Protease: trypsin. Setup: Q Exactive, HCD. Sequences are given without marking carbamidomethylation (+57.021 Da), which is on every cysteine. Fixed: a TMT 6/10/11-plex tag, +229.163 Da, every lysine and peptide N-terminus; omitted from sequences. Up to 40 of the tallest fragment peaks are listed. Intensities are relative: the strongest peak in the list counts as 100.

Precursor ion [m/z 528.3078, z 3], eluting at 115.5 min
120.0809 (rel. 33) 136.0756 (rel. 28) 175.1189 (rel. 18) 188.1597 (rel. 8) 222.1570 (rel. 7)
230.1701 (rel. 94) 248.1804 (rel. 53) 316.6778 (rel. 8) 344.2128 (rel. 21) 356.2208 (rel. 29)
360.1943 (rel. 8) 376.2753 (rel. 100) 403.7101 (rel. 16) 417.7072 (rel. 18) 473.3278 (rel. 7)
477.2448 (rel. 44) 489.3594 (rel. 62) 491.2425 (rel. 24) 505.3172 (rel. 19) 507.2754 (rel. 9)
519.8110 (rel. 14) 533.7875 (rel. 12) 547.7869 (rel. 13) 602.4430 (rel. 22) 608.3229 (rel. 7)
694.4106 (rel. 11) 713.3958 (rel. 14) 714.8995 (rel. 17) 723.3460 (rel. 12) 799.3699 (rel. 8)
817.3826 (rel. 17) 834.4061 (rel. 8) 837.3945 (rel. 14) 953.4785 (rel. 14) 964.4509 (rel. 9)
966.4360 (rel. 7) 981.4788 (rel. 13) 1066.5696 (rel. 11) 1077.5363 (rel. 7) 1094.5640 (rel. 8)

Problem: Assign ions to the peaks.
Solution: immonium F 120.0809, intact tag 230.1701, y1 376.2753, b5^2+ 417.7072, y2 489.3594, b6^2+ 491.2425, y7-NH3^2+ 533.7875, b7^2+ 547.7869, y3 602.4430, b5-NH3 817.3826, b5 834.4061, a6 953.4785, b6-NH3 964.4509, b6 981.4788, y7-NH3 1066.5696, b7-NH3 1077.5363, b7 1094.5640

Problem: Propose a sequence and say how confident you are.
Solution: RNCSSFLIK - 95%

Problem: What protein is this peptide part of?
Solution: Large ribosomal subunit protein eL28 (RPL28, P46779), residues 11 to 19.